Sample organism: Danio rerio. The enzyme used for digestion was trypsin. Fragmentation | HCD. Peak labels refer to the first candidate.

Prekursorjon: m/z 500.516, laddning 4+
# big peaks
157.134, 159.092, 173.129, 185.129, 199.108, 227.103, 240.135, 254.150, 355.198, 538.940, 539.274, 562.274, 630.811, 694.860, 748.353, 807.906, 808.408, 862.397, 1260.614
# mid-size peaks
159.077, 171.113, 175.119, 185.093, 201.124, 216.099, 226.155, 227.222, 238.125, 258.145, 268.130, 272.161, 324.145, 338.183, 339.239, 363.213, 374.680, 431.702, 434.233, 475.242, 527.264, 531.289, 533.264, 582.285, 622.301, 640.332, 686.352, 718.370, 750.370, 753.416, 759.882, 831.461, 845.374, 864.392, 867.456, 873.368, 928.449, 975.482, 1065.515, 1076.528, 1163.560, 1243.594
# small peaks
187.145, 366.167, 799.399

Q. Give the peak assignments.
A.
- y1 +R, 175.119
- y2 +Y, 338.183
- y3 +H, 475.242
- y3 2+, 238.125
- y4 +S, 562.274
- y5 +W, 748.353
- y5 2+, 374.680
- y6 +N, 862.397
- y6 2+, 431.702
- y7 +I, 975.482
- y8 +T, 1076.528
- y9 +S, 1163.560
- y9 2+, 582.285
- y10 +P, 1260.614
- y10 2+, 630.811
- y11 2+ +K, 694.860
- y13 2+ +PE, 807.906
- y13 3+, 538.940
- b2 +LA, 185.129
- b3 +S, 272.161
- y5-NH3 2+, 366.167
- y6-NH3, 845.374
- y10-NH3, 1243.594
- y10-NH3 2+, 622.301
- y12-H2O 2+, 750.370
- y13-NH3 2+, 799.399
- b3-H2O, 254.150
- a2, 157.134
- AS internal, 159.077
- SL-CO internal, 173.129
- PS internal, 185.093
- PE-CO internal, 199.108
- SL internal, 201.124
- KP internal, 226.155
- PE internal, 227.103
- EK-H2O internal, 240.135
- EK internal, 258.145
- PEK internal, 355.198
- PEKPST internal, 640.332
- Imm-W, 159.092
- y13 3+ 13C, 539.274
- y13 2+ 13C, 808.408

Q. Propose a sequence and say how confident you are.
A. LASLPEKPSTINWSHYR, 0.99

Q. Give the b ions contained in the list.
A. b2 and b3.

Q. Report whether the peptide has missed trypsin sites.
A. Zero.